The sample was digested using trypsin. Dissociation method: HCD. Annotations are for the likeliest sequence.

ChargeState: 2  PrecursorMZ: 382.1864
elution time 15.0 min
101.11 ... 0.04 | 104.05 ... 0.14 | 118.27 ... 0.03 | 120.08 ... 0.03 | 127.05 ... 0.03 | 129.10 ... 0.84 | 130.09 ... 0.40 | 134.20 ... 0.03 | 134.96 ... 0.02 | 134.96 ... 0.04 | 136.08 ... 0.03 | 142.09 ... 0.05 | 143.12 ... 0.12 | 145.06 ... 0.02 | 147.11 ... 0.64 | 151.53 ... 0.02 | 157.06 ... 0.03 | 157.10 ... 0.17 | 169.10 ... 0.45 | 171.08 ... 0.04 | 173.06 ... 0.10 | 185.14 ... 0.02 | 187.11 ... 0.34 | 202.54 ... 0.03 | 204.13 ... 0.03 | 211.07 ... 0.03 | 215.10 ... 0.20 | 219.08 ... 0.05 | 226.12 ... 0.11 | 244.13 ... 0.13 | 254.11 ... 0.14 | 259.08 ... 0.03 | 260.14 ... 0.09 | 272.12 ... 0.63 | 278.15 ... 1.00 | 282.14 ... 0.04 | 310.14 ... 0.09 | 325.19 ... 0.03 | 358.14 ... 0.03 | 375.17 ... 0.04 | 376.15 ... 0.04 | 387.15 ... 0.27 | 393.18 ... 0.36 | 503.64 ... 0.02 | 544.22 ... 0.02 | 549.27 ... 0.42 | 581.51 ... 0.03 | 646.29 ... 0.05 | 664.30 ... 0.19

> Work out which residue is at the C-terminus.
K, lysine.

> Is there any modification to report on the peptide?
Yes, deamidation on N2.

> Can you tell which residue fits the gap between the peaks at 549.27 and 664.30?
Measured gap 115.03 versus residue mass 115.03: a match to asparagine (N) with deamidation.

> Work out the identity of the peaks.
{"imm(K)": 101.11, "imm(M)": 104.05, "y1-H2O": 129.10, "y1-NH3": 130.09, "int N(deam)G-CO": 145.06, "y1": 147.11, "int GV": 157.10, "int N(deam)G": 173.06, "a2": 187.11, "b2": 215.10, "a3": 244.13, "b3-H2O": 254.11, "y2-H2O": 260.14, "b3": 272.12, "y2": 278.15, "y3-H2O": 375.17, "y3-NH3": 376.15, "int N(deam)GVD": 387.15, "y3": 393.18, "y5": 549.27, "y6-H2O": 646.29, "y6": 664.30}

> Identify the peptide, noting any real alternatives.
VN(deam)GVDMK
Match confidence: confident